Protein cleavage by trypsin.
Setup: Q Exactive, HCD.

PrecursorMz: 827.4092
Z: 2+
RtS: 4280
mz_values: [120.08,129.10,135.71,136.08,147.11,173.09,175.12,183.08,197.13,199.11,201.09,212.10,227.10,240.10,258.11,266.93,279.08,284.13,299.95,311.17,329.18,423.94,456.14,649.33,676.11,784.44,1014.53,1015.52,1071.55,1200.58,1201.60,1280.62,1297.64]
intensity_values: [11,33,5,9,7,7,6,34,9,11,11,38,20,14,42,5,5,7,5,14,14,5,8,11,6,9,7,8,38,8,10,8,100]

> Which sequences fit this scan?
{"EAGVPEGTEFTLFTR": "99%"}

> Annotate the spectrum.
y11+ (1297.64) | b3+ (258.11) | y9+ (1071.55) | b2-H2O+ (183.08) | PE internal (227.10) | b3-H2O+ (240.10) | PE-CO internal (199.11) | b2+ (201.09) | F immonium (120.08) | y11++ (649.33) | y6+ (784.44) | VP internal (197.13) | y10+ (1200.58) | y11-NH3+ (1280.62) | y8+ (1014.53) | a2+ (173.09) | PEG internal (284.13) | y1+ (175.12)

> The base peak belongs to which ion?
m/z 1297.64 is assigned as y11+, that is, the last 11 residues (PEGTEFTLFTR), charge 1+.

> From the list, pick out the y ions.
y1, y6, y8, y9, y10 and y11.

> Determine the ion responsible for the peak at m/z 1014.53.
m/z 1014.53: y8+, the last 8 residues (TEFTLFTR), charge 1+.